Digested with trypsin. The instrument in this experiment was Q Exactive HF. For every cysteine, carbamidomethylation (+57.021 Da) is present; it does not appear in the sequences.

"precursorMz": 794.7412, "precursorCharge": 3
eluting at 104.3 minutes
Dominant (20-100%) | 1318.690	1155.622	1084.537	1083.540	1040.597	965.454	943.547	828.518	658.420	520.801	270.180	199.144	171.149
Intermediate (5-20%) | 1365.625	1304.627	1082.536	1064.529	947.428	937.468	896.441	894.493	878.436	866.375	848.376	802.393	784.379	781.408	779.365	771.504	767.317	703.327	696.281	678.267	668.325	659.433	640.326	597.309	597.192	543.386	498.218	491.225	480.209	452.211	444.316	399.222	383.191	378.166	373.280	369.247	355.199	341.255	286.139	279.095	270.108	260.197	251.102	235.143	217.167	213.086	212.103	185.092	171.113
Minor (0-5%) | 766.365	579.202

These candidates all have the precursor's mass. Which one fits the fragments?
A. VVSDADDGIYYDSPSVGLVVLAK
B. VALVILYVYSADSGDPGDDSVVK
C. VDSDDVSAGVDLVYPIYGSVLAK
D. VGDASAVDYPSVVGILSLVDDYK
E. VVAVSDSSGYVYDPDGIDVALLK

E fits best. Matched b and y ions stand at 1 for A, 1 for B, 0 for C, 0 for D and 18 for E.

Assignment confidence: 0.99
What each peak is: y(2) 260.197; y(3) 373.280; y(4) 444.316; y(5) 543.386; y(6) 658.420; y(7) 771.504; y(8) 828.518; y(9) 943.547; y(10) 1040.597; y(10)^2+ 520.801; y(11) 1155.622; y(12) 1318.690; b(2) 199.144; b(3) 270.180; b(4) 369.247; b(9) 802.393; b(10) 965.454; b(11) 1064.529; y(21)-H2O^2+ 1083.540; b(7)-H2O 640.326; b(9)-H2O 784.379; a(2) 171.149; a(4) 341.255; int VA 171.113; int DP-CO 185.092; int DP 213.086; int YD-CO 251.102; int PDG 270.108; int YD 279.095; int DGI 286.139; int VYD 378.166; int PDGI 383.191; int IDVA 399.222; int PDGID 498.218